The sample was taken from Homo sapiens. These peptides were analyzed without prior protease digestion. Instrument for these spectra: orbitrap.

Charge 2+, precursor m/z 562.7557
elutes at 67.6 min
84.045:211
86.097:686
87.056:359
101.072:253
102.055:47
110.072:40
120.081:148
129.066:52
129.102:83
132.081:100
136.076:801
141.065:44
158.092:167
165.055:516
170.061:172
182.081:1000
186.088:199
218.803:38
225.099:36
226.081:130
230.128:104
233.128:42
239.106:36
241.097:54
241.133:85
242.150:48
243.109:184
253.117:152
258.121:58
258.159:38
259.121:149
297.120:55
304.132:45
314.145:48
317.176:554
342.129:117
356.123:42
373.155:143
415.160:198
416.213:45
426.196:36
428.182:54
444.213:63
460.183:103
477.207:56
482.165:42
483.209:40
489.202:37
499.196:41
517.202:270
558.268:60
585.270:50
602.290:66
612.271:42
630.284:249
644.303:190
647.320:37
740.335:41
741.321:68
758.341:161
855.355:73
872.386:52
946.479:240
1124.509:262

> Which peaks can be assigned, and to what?
y1 +Y = 182.08 | y2 +A = 253.12 | b2 +WA = 258.12 | b3 +D = 373.16 | b4 +S = 460.18 | b5 +G = 517.20 | b6 +I = 630.28 | b7 +Q = 758.34 | b8 +N = 872.39 | y4-H2O = 477.21 | b5-H2O = 499.20 | b6-H2O = 612.27 | b7-H2O = 740.34 | b7-NH3 = 741.32 | b8-NH3 = 855.36 | a2 = 230.13 | a6 = 602.29 | internal NA-CO = 158.09 | internal NA = 186.09 | internal IQ = 242.15 | internal QN = 243.11 | internal QNA = 314.15 | imm Q-NH3 = 84.05 | imm L/I = 86.10 | imm N = 87.06 | imm Q = 101.07 | imm Y = 136.08

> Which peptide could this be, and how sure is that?
WADSGIQNAY
Confidence in the match: high
Other contenders: none found

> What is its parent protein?
Guanine nucleotide-binding protein subunit alpha-13 (GNA13, Q14344), residues 153 to 162.

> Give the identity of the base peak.
The peak at m/z 182.081 comes from y1, that is, the last residue (Y), charge 1+.

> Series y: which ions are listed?
y1 and y2.

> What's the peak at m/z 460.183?
m/z 460.183 = b4; the first 4 residues (WADS), charge 1+.